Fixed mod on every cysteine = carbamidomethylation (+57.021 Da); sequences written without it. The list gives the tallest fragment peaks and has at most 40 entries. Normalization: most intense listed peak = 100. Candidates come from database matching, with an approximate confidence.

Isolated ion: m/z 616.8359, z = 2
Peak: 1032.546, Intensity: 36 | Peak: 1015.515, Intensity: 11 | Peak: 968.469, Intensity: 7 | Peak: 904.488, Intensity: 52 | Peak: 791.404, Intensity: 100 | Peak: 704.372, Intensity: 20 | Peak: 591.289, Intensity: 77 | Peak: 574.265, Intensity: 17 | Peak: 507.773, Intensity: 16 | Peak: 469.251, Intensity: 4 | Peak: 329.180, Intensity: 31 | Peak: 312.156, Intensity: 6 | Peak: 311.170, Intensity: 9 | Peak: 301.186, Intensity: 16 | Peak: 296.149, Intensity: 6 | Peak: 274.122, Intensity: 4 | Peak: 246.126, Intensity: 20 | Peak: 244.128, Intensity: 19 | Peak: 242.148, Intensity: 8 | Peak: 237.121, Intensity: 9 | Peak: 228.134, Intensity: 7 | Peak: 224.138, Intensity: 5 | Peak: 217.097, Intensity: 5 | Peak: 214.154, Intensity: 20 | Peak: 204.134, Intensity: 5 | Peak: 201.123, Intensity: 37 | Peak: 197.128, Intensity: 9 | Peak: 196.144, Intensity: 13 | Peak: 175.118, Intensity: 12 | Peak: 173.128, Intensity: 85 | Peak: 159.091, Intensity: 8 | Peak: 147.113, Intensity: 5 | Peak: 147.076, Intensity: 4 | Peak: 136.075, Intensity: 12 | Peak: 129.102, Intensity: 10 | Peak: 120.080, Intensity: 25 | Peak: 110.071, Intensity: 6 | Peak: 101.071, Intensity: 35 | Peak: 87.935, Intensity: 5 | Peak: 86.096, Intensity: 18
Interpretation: TVQISLPSTMR
Probability: 99%
Molecular formula: C52H93N15O17S | Error: -1.8 ppm | Matched intensity: 78% | Bond coverage: 6 of 10 | Measured neutral mass: 1231.657 Da | Peptide ends: one end was not made by the enzyme | Order not fixed by the main ion series: T1-V2, P7-M10
Peaks accounted for: y7 (791.404) | a2 (173.128) | y5 (591.289) | y8 (904.488) | b2 (201.123) | y9 (1032.546) | imm Q (101.071) | b3 (329.180) | int. QI-CO (214.154) | y6 (704.372) | imm L/I (86.096) | y5-NH3 (574.265) | a3 (301.186) | y9-H2O++ (507.773) | y1 (175.118) | y9-NH3 (1015.515) | b3-H2O (311.170) | int. QI (242.148) | int. VQ (228.134) | b3-NH3 (312.156) | y5++ (296.149)

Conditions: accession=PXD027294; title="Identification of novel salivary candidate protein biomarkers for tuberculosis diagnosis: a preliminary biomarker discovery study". The sample analysed here came from Homo sapiens. Recorded for this sample: material: saliva. For digestion, trypsin was used. The spectra come from Q Exactive, and fragmentation was by HCD.